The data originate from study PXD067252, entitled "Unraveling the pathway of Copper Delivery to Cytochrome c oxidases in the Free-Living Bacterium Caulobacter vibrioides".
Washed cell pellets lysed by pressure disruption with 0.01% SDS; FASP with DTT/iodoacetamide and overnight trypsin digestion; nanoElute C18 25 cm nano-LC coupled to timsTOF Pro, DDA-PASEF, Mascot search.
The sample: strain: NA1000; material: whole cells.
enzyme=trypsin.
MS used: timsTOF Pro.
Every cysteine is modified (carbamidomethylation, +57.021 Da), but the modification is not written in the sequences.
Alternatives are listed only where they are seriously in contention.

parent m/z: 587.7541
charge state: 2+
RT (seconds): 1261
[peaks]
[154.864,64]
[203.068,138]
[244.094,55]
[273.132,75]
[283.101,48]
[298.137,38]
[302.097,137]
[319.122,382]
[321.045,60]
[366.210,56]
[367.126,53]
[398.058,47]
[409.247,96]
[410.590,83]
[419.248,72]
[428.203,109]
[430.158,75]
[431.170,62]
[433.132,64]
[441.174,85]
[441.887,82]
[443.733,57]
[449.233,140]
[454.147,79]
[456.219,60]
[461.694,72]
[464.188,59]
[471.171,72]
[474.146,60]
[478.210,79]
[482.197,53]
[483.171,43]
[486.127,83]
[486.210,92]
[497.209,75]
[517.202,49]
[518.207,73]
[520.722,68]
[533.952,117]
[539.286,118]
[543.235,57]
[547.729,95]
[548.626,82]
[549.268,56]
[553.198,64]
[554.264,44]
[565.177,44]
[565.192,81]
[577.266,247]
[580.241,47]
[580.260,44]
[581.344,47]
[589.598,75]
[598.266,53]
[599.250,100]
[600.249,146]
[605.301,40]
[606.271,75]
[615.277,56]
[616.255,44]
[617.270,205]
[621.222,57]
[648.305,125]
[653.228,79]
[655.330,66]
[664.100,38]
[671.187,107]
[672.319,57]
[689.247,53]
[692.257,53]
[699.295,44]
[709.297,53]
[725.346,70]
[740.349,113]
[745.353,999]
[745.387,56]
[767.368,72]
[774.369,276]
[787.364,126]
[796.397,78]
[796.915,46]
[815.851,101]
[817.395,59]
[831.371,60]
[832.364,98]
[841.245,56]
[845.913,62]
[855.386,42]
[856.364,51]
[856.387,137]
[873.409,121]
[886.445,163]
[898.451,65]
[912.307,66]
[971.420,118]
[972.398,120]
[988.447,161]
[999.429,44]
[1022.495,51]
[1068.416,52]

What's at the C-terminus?
Lysine (K)

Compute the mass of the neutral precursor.
Evaluating 2 × (m/z − 1.00728) gives 1173.494 Da.

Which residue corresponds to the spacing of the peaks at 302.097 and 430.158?
A gap of 128.061 fits glutamine (Q), residue mass 128.059.

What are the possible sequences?
ADDQPAEWDK
Posterior probability: 99%

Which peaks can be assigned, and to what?
ion	m/z
y6	745.353
y4	577.266
y8	988.447
b3	302.097
y7-NH3	856.387
y5	648.305
y7	873.409
y8-NH3	971.420
y7-H2O++	428.203
int. PAEWD	599.250
y8-NH3++	486.210
b4	430.158
y9-H2O++	543.235
b6-H2O	580.241
y7-H2O	855.386

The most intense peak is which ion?
The peak at m/z 745.353 is the ion y6, which here means the last 6 residues (PAEWDK), charge 1+.